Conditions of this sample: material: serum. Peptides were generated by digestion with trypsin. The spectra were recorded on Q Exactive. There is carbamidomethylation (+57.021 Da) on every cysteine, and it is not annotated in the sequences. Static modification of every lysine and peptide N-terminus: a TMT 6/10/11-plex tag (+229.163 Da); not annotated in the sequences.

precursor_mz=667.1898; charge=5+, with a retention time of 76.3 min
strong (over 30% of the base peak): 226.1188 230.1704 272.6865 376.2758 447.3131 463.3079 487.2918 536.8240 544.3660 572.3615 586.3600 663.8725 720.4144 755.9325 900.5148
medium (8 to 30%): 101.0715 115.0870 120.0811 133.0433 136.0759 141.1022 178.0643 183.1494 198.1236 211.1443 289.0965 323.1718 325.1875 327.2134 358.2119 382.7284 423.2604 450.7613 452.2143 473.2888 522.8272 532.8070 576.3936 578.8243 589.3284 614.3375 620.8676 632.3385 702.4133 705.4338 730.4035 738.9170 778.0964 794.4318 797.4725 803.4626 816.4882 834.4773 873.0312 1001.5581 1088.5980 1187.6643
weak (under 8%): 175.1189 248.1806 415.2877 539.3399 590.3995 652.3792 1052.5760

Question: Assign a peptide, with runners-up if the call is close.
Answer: KEEQVVCQQLGCGKPIFVPAK
Certainty: 0.99

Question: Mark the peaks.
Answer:
101.0715,immonium Q
120.0811,immonium F
133.0433,immonium C(cam)
230.1704,intact tag
272.6865,y3++
358.2119,int PIF
376.2758,y1+
423.2604,b3++
447.3131,y2+
487.2918,b4++
536.8240,b5++
544.3660,y3+
586.3600,b6++
632.3385,int GCGK
730.4035,b8++
778.0964,b14+++
794.4318,b9++
816.4882,y11++
873.0312,y12++